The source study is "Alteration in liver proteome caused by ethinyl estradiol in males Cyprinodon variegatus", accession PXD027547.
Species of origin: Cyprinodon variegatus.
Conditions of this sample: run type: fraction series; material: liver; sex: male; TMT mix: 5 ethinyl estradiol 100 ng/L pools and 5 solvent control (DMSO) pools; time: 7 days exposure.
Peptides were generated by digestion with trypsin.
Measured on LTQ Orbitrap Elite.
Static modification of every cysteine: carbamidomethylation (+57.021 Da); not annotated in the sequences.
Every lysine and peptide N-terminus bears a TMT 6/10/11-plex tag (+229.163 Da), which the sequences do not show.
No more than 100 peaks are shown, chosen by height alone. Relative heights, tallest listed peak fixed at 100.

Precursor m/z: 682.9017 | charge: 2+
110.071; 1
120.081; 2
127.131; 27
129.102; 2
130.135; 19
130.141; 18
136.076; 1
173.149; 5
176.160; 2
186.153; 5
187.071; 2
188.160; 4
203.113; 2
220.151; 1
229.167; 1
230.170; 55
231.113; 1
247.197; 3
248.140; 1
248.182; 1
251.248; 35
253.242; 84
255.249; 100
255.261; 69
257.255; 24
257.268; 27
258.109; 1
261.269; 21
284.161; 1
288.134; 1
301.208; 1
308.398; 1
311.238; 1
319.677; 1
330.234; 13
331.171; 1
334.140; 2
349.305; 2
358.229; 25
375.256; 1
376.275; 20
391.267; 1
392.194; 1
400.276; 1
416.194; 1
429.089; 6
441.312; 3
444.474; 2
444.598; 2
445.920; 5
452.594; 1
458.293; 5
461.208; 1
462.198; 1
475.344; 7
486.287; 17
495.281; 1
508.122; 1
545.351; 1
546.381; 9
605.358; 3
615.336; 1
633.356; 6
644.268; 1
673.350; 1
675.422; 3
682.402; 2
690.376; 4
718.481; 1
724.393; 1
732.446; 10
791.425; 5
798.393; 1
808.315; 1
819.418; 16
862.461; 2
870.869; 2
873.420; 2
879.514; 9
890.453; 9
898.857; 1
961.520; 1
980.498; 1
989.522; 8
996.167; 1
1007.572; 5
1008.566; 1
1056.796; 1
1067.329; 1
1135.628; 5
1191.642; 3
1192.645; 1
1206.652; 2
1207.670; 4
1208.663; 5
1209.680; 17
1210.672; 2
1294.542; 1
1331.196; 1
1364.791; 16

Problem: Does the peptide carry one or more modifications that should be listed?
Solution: Nope.

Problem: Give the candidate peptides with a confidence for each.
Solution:
1. QQFGEAVK (confidence 99%)

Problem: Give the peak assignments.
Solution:
m/z 120.081: imm F
m/z 127.131: reporter ion
m/z 130.135: reporter ion
m/z 130.141: reporter ion
m/z 230.170: tag ion
m/z 258.109: internal GEA
m/z 330.234: a1
m/z 334.140: internal FGE
m/z 358.229: b1
m/z 376.275: y1
m/z 458.293: a2
m/z 462.198: internal QFGE
m/z 475.344: y2
m/z 486.287: b2
m/z 495.281: y7-H2O²⁺
m/z 546.381: y3
m/z 605.358: a3
m/z 633.356: b3
m/z 673.350: b4-NH3
m/z 675.422: y4
m/z 690.376: b4
m/z 732.446: y5
m/z 791.425: a5
m/z 819.418: b5
m/z 862.461: a6
m/z 879.514: y6
m/z 890.453: b6
m/z 989.522: b7
m/z 1007.572: y7
m/z 1364.791: parent

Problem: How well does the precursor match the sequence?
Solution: The theoretical value, m/z 682.9005, yields a relative error of +1.7 ppm.

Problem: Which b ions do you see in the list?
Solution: b1, b2, b3, b4, b5, b6 and b7.